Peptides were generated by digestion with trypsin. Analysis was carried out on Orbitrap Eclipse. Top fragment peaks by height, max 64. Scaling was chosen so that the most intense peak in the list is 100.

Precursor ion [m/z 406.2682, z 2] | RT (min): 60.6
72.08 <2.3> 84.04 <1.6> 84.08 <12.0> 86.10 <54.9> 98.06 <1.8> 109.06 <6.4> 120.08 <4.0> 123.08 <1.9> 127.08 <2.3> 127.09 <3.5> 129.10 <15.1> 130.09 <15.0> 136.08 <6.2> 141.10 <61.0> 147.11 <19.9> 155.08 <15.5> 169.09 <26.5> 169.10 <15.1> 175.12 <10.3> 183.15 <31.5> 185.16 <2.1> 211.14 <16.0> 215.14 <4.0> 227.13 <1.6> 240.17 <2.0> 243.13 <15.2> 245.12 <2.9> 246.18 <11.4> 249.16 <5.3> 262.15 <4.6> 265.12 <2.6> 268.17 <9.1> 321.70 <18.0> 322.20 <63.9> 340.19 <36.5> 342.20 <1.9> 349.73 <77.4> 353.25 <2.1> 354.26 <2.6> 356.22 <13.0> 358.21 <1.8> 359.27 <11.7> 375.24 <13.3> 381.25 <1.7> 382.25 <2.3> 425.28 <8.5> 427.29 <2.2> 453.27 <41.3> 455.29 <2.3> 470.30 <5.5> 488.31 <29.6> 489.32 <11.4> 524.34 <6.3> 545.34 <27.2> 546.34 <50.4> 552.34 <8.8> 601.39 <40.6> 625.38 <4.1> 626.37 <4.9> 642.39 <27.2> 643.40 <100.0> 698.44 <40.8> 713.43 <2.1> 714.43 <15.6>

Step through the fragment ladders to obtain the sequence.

The 2+ precursor ion, m/z 406.2682, has neutral mass 810.522 Da.

From a start of water plus a proton (19.018), the y ions read from the C-terminal end:
y1 147.11: +128.09 = K
y2 246.18: +99.07 = V
y3 359.27: +113.09 = L/I
y4 488.31: +129.04 = E
y5 601.39: +113.08 = L/I
y6 698.44: +97.05 = P
Spacing between the final y ion and MH+: 113.09 = L/I

b series from the N-terminal end, starting value H+ (1.007):
b2 211.14: +210.13 = possibly L/I + P (order not shown)
b4 453.27: +242.13 = possibly E + L/I, or K + N (order not shown)
From the final b ion to the full peptide (MH+, water subtracted): 340.25 = an unassigned stretch

Record: peptide LPLELVK, matched; mass 810.521 Da, calculated. Telling L from I takes more than these masses.

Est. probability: 99%
Peak labels: imm. V (72.08) | imm. E-H2O (84.04) | imm. K-NH3 (84.08) | imm. L/I (86.10) | y1-H2O (129.10) | y1-NH3 (130.09) | y1 (147.11) | a2 (183.15) | b2 (211.14) | y2 (246.18) | int. PLE (340.19) | int. ELV (342.20) | y6²⁺ (349.73) | int. LEL (356.22) | y3 (359.27) | a4 (425.28) | b4 (453.27) | int. LELV (455.29) | y4-H2O (470.30) | y4 (488.31) | int. PLELV (552.34) | y5 (601.39) | y6 (698.44)